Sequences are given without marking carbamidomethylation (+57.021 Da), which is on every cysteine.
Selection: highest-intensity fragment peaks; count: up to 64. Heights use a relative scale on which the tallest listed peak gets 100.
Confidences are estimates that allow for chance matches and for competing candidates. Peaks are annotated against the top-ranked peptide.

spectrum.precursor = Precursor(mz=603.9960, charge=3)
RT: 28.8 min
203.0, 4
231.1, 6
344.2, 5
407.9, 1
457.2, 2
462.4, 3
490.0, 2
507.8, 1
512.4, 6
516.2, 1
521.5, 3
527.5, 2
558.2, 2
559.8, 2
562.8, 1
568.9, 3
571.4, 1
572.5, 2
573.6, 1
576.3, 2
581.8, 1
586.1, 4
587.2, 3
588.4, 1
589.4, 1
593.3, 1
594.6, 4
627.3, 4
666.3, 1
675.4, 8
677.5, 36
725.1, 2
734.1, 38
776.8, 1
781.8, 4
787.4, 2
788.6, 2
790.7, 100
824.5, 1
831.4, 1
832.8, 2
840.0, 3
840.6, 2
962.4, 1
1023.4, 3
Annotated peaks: 1023.4: y9 | 512.4: y9^2 | 677.5: y12^2 +TTK | 734.1: y13^2 +I | 790.7: y14^2 +I | 840.0: y15^2 +V | 231.1: b2 +MV | 344.2: b3 +I | 457.2: b4 +I | 558.2: b5 +T | 203.0: a2
Peptide candidates:
  MVIITTKPYSEAELSK	very high, 99%
PTMs: none
Monoisotopic mass: 1808.9594 Da
Backbone bonds with an ion: 6 of 15
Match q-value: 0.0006
Observed mass: 1808.966 Da

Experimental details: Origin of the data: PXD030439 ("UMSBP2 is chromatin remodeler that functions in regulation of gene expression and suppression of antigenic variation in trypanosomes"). Taxon: Trypanosoma brucei. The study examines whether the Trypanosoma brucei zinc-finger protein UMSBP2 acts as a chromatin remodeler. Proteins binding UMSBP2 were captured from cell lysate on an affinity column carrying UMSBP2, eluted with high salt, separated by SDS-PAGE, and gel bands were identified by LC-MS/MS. Experimental condition: material: cell lysate; treatment: affinity pull-down with TbUMSBP2 bait; extract: high-salt eluate, SDS-PAGE gel band, tryptic digest. Peptides were generated by digestion with trypsin. The measurements used LTQ Orbitrap as the mass spectrometer and CID for fragmentation. Fragment masses are of low resolution, good to about 0.5 m/z.